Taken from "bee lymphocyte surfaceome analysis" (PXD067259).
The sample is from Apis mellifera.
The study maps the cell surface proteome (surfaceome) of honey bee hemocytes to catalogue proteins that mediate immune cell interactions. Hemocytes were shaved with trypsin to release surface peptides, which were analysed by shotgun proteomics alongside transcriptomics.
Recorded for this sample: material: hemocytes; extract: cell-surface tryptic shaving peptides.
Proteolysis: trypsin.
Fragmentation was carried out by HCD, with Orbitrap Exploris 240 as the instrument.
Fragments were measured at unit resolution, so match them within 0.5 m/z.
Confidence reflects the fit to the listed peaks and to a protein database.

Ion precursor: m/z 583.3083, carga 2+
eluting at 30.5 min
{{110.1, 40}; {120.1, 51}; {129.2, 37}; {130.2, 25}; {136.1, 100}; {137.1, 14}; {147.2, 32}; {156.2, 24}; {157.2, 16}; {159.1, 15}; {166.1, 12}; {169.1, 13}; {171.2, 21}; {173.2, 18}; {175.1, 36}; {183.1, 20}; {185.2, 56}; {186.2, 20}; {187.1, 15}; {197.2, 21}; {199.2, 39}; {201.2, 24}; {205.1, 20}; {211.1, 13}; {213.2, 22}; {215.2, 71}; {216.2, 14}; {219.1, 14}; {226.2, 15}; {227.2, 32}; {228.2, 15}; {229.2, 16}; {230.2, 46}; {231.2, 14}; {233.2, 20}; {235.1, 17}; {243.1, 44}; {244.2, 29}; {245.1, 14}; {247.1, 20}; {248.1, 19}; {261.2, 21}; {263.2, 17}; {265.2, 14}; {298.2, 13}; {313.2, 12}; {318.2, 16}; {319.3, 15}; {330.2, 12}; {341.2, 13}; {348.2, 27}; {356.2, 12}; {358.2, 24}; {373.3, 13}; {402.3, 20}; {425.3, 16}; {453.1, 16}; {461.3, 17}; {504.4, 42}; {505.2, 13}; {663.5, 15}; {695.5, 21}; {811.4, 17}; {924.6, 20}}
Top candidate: IEDISFLSNK - confident
Mods: none | Monoisotopic mass: 1164.6027 Da | Error: -0.5 ppm | Matched intensity: 24% | Bond coverage: 7 of 9 | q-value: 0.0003 | Protein: Gamma-glutamylcyclotransferase family protein (LOC550955, A0A7M7GKQ5) | Protein positions: 28-37 | Precursor neutral mass: 1164.602 Da
Assigned peaks:
215.2 a2
120.1 F immonium
243.1 b2
129.2 y1-18
147.2 y1
348.2 y3
358.2 b3
261.2 y2
695.5 y6
461.3 y4
330.2 a3 or y3-18